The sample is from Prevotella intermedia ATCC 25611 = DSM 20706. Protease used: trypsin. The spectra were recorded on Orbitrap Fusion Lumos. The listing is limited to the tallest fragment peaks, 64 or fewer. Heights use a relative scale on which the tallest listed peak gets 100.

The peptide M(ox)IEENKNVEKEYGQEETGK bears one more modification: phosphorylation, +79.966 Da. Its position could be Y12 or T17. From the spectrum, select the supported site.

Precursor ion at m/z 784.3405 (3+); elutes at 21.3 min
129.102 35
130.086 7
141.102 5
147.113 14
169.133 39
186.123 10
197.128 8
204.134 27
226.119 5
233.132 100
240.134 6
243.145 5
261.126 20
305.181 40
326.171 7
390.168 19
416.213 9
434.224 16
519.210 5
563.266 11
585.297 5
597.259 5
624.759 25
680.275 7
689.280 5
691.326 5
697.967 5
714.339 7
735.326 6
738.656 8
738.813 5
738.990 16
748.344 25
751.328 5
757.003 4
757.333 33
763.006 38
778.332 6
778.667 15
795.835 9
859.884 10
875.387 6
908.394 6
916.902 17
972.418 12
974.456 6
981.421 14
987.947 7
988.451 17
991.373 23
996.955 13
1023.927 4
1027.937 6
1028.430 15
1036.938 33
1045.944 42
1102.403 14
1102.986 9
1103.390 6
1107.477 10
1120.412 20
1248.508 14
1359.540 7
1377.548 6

The site turns out to be Y12: M(ox)IEENKNVEKEY(ph)GQEETGK. With the modification on Y12 there is a fit to y3+ at 305.181, y4+ at 434.224 and y7+ at 748.344; with it on T17 there is not.

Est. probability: 99%
Marked peaks: 129.102 = y1-H2O+, 130.086 = y1-NH3+, 147.113 = y1+, 186.123 = y2-H2O+, 197.128 = b2-CH4SO+, 204.134 = y2+, 233.132 = a2+, 243.145 = int. NK, 261.126 = b2+, 305.181 = y3+, 326.171 = b3-CH4SO+, 390.168 = b3+, 416.213 = y4-H2O+, 434.224 = y4+, 519.210 = b4+, 563.266 = y5+, 624.759 = y10++, 680.275 = y11-H2O++, 689.280 = y11++, 691.326 = y6+, 735.326 = y18+++, 738.813 = y12++, 748.344 = y7+, 763.006 = precursor-CH4SO+++, 778.332 = precursor-H2O+++, 778.667 = precursor-NH3+++, 795.835 = y13++, 859.884 = y14++, 875.387 = b7+, 908.394 = y15-NH3++, 916.902 = y15++, 972.418 = y16-H2O++, 974.456 = b8+, 981.421 = y16++, 991.373 = y8+, 1023.927 = b16++, 1036.938 = y17-H2O++, 1045.944 = y17++, 1102.403 = y9-H2O+, 1103.390 = y9-NH3+, 1120.412 = y9+, 1248.508 = y10+, 1359.540 = y11-H2O+, 1377.548 = y11+